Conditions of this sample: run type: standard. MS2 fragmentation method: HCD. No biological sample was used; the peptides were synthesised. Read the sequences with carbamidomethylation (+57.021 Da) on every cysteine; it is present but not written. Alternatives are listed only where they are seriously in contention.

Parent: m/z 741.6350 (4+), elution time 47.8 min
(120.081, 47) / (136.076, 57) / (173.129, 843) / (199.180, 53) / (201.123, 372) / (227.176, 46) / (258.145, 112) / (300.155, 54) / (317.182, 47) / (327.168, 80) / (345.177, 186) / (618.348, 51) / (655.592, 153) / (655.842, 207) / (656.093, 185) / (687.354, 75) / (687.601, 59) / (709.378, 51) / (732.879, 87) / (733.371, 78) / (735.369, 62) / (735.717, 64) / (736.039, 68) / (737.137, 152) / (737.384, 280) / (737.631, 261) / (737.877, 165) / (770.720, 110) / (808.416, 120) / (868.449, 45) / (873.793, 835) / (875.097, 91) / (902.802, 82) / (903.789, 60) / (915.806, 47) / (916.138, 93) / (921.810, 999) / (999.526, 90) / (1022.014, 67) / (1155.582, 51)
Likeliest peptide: SLGSPVLGLDTCRAWDHVDGQILGQLR, weak, 60%
Ions assigned: a2+ 173.129, internal IL-CO 199.180, b2+ 201.123, internal IL 227.176, b3+ 258.145, a4+ 317.182, b4-H2O+ 327.168, b4+ 345.177, y11++ 618.348, precursor-H2O++++ 737.137, precursor-NH3++++ 737.384, precursor-NH3++++ isotope 737.631, precursor-NH3++++ 2nd isotope 737.877, y20+++ 770.720, y21+++ 808.416, y23+++ 873.793, y24+++ 902.802, y25+++ 921.810, y20++ 1155.582